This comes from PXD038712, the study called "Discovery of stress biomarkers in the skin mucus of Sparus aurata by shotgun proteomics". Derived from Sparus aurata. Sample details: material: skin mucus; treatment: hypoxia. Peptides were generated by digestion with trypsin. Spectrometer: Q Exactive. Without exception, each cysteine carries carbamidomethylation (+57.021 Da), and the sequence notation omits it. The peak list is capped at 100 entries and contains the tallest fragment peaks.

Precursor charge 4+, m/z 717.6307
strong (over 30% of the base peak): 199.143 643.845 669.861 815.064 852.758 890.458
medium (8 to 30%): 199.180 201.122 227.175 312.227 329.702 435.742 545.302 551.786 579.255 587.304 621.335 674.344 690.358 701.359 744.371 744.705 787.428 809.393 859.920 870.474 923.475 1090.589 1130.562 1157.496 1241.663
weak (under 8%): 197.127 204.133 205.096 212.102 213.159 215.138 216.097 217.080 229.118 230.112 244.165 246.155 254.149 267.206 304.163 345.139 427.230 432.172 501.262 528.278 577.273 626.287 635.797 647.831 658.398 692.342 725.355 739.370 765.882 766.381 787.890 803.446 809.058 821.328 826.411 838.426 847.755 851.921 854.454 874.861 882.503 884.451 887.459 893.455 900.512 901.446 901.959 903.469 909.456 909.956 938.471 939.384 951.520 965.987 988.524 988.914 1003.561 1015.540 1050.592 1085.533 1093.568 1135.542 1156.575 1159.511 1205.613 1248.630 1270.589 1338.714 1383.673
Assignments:
304.163 → y2 +ER
658.398 → y5 +VVR
329.702 → y5++
870.474 → y7 +PD
435.742 → y7++
501.262 → y8++ +M
551.786 → y9++ +T
587.304 → y10++ +A
643.845 → y11++ +L
701.359 → y12++ +D
765.882 → y13++ +E
809.393 → y14++ +S
859.920 → y15++ +T
909.456 → y16++ +V
692.342 → y18+++ +QE
744.371 → y19+++ +R
815.064 → y21+++ +PD
852.758 → y22+++ +L
890.458 → y23+++ +I
923.475 → y24+++ +V
199.143 → b2 +VV
312.227 → b3 +I
1050.592 → b9
427.230 → y7-NH3++
1085.533 → y9-NH3
1156.575 → y10-NH3
199.180 → int. IL-CO
201.122 → int. VT
213.159 → int. VI
217.080 → int. SE
227.175 → int. IL
229.118 → int. EV
626.287 → int. PDRQE
725.355 → int. PDRQEV
744.705 → y19+++ isotope
766.381 → y13++ isotope
909.956 → y16++ isotope
Possible identities:
* VVILPDRQEVTSEDLATMPDVVRER	0.99
Calculated monoisotopic mass: 2866.4859 Da
Mass error: +2.7 ppm
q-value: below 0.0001
Taxon: Sparus aurata
Precursor neutral mass: 2866.494 Da